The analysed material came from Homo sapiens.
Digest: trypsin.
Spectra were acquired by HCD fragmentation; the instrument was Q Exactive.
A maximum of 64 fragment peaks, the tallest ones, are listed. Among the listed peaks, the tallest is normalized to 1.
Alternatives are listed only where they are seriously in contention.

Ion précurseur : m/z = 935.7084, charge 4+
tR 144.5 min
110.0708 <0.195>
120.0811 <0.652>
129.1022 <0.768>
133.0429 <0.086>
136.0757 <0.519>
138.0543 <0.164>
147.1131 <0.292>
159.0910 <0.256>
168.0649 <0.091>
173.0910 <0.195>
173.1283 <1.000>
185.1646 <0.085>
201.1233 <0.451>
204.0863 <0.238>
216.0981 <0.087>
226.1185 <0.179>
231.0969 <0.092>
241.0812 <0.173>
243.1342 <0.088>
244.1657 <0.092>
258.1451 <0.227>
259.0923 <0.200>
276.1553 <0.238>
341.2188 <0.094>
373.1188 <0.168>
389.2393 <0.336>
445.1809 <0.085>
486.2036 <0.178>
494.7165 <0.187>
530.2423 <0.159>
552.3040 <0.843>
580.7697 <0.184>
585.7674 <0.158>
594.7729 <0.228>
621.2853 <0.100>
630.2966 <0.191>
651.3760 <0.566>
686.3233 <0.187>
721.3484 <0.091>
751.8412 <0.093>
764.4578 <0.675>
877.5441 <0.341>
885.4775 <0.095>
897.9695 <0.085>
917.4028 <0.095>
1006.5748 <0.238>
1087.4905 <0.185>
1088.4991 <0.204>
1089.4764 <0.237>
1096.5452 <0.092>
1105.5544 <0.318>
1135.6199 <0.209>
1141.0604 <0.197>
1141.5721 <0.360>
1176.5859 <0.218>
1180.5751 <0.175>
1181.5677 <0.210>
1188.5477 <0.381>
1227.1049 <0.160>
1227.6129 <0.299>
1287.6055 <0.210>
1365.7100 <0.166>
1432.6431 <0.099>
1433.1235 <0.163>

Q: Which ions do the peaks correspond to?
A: 129.10 y1-18, 133.04 imm C(cam), 136.08 imm Y, 147.11 y1, 173.09 internal TA, 173.13 a2, 201.12 b2, 231.10 internal TE, 241.08 internal EE-18, 243.13 internal EI, 258.15 y2-18, 259.09 internal EE, 276.16 y2, 373.12 internal PC(cam)D, 389.24 y3, 486.20 internal LPC(cam)D, 552.30 y4, 585.77 b10-18^2, 594.77 b10^2, 651.38 y5, 686.32 b6, 721.35 b13-18^2, 764.46 y6, 877.54 y7, 917.40 b17^2, 1006.57 y8, 1089.48 b9, 1096.55 y19-18^2, 1105.55 y19^2, 1135.62 y9, 1141.06 y20^2, 1141.57 y20^2 isotope, 1176.59 y21^2, 1180.58 y31^3, 1188.55 b10, 1227.10 y22^2, 1227.61 y22^2 isotope, 1287.61 b11, 1365.71 y11

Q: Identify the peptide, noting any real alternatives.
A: SLPC(cam)DIC(cam)KDVVTAAGDMLKDNATEEEILVYLEK, probability 99%

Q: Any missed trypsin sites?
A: Missed cleavage count: 2; located after K8 and K19.

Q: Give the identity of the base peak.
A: The ion at m/z 173.1283 is a2, corresponding to the first 2 residues (SL), charge 1+, minus CO.

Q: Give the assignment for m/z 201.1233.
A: The ion at m/z 201.1233 is b2, corresponding to the first 2 residues (SL), charge 1+.

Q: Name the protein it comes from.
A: Prosaposin (PSAP, P07602), residues 60 to 92.